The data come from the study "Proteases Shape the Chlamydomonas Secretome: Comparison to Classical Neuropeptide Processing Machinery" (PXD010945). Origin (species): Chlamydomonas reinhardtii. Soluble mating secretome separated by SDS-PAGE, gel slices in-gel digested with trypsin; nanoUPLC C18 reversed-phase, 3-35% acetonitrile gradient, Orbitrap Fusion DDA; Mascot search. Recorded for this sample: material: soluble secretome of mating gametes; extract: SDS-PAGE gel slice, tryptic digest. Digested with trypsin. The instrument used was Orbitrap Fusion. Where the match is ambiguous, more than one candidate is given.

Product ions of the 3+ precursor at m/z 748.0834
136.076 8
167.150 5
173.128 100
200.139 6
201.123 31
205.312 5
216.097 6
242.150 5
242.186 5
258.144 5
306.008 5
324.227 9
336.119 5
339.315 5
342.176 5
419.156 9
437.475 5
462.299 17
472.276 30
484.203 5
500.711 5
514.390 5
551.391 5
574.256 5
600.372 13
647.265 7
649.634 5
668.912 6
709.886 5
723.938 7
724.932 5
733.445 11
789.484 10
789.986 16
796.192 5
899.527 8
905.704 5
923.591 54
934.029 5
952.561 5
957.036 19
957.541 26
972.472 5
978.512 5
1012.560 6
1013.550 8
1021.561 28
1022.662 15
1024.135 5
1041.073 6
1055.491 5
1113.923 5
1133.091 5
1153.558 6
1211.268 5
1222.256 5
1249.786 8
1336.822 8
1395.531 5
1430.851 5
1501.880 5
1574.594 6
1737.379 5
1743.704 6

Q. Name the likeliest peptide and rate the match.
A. SLEDGYLQSQVVPLLKPVEK [firm, 99%]

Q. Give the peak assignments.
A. 173.128 = a2 | 923.591 = y8 | 201.123 = b2 | 472.276 = y4 | 1021.561 = y18^2 | 957.541 = y17^2+i | 957.036 = y17^2 | 462.299 = y8^2 | 789.986 = y14^2+i | 1022.662 = y9 | 600.372 = y5 | 789.484 = y14^2 | 324.227 = int. PLL | 899.527 = y16^2 | 1336.822 = y12 | 136.076 = imm Y | 1249.786 = y11 | 723.938 = y13-H2O^2 | 647.265 = b6-H2O | 216.097 = int. QS | 1012.560 = y18-H2O^2 | 668.912 = y12^2 | 336.119 = int. DGY | 242.186 = int. LK | 484.203 = b5-H2O | 242.150 = int. LQ | 258.144 = y2-H2O

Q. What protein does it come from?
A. Uncharacterized protein (CHLRE_17g701700v5, A8IQB8), residues 72 to 91.

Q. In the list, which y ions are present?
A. y4, y5, y8, y9, y11, y12, y14, y16, y17 and y18.

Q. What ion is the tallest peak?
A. Assignment for m/z 173.128: a2, i.e. the first 2 residues (SL), charge 1+, minus CO.